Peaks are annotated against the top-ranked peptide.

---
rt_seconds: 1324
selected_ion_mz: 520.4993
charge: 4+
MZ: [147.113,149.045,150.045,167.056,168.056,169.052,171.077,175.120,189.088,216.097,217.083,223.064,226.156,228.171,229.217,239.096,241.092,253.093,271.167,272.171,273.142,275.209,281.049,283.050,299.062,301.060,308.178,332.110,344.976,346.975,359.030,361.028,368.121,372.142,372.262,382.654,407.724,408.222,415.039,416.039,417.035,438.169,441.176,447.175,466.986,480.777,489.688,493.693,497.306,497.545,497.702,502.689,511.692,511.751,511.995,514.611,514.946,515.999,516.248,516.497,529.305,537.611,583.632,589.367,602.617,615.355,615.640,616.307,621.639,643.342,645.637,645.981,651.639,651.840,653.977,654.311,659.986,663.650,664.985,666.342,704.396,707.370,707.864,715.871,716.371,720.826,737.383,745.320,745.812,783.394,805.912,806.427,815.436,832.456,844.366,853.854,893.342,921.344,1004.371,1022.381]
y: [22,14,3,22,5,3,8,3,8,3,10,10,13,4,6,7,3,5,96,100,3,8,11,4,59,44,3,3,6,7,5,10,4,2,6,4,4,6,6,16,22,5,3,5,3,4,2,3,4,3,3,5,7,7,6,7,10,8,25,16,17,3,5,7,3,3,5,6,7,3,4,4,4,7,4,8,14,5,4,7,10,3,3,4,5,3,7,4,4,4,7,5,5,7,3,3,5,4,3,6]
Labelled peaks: 147.113 y1, 189.088 a2, 217.083 b2, 275.209 y2, 332.110 b3, 368.121 internal-DDH, 382.654 b7++, 407.724 y7-H2O++, 408.222 y7-NH3++, 438.169 b8-H2O++, 447.175 b8++, 480.777 y8++, 497.545 b13+++, 502.689 b9-H2O++, 511.692 b9++, 515.999 prec-H2O++++, 516.248 prec-NH3++++, 516.497 prec-NH3++++ isotope, 529.305 y9++, 537.611 y14+++, 589.367 y5, 621.639 y16+++, 659.986 y17+++, 704.396 y6, 737.383 y13++, 745.812 b13++, 805.912 y14++, 832.456 y7, 893.342 b8, 1004.371 b9-H2O, 1022.381 b9
Call: TDDHHGTEEPKQDTNVKK
Estimated confidence: 0.99
Other candidates: n/a
Modified residues: none
Calculated monoisotopic mass: 2077.9665 Da
Precursor error: +0.8 ppm
Cleavages seen: 14 of 17
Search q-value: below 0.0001
Protein: Zinc finger protein 281 (ZNF281, Q9Y2X9)
Species: Homo sapiens
Measured neutral mass: 2077.968 Da

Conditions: Species in the dataset: Homo sapiens and Mus musculus. The protein sample was treated with trypsin for digestion. Run on Q Exactive.